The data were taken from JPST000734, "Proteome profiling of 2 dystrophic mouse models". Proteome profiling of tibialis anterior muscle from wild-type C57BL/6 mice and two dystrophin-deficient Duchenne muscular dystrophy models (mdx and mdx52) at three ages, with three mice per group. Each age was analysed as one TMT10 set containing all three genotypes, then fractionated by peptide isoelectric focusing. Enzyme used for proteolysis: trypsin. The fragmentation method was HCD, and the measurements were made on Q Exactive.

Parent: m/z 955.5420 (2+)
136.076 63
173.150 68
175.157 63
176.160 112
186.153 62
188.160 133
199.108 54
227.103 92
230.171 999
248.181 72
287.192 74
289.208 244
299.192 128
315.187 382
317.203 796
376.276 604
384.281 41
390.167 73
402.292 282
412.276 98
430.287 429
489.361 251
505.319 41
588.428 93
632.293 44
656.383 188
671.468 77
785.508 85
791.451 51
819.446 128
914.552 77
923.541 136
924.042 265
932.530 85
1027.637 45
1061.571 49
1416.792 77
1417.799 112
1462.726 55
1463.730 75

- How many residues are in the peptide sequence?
  12 residues in total.

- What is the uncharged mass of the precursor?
  1909.069 Da, which is the difference m/z − 1.00728 multiplied by 2.

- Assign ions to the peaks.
  whole tag 230.171, b1 317.203, y1 376.276, b2 430.287, a2 402.292, parent-CH4SO(2+)+i 924.042, y2 489.361, a1 289.208, b4 656.383, parent-CH4SO(2+) 923.541, b5 819.446, y10-CH4SO+i 1417.799, b2-H2O 412.276, y3 588.428, internal PE 227.103, b6 932.530, y5-CH4SO 785.508, y10-CH4SO 1416.792, y6-CH4SO 914.552, y4-CH4SO 671.468, internal PEY 390.167, immonium Y 136.076, internal PE-CO 199.108, a5 791.451, b7 1061.571, y7-CH4SO 1027.637, internal PEYLE 632.293

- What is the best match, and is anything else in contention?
  * (+229.16)-SLPEYLENM(+15.99)VIK(+229.16) (99%)